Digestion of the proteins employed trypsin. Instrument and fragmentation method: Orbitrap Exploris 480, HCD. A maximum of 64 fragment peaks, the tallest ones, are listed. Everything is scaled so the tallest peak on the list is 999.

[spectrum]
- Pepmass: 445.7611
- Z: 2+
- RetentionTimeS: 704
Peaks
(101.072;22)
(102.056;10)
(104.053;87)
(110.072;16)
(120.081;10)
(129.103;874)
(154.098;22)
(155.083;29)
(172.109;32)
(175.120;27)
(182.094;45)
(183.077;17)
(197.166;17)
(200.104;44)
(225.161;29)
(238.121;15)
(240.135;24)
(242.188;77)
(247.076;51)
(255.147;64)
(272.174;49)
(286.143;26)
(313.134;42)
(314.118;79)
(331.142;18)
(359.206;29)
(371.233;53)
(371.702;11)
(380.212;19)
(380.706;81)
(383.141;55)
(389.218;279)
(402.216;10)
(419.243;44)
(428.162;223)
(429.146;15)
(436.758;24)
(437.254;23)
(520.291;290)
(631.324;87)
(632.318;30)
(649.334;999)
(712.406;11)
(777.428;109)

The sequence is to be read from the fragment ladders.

Precursor m/z = 445.7611, charge = 2+, neutral mass = 889.508 Da.

y-ion series, C-terminus onward, starting at 19.018 (water plus a proton):
y1 175.120: +156.102 = R
y2 272.174: +97.054 = P
y3 419.243: +147.069 = F
y4 520.291: +101.048 = T
y5 649.334: +129.043 = E
y6 777.428: +128.094 = K
Delta mass, final y ion to intact peptide (MH+): 113.09 = L/I

b series read N-terminus first; origin at a proton (1.007):
b2 242.188: +241.181 = a gap that fits K + L/I (order open)
b3 371.233: +129.045 = E

Result: LKETFPR, 889.502 Da (calculated). These steps cannot tell L from I.

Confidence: high
Peaks accounted for:
mz,ion
102.056,E immonium
120.081,F immonium
175.120,y1
225.161,b2-NH3
242.188,b2
255.147,y2-NH3
272.174,y2
371.233,b3
380.212,y6-H2O++
380.706,y6-NH3++
389.218,y6++
402.216,y3-NH3
419.243,y3
436.758,p-H2O++
520.291,y4
631.324,y5-H2O
649.334,y5
777.428,y6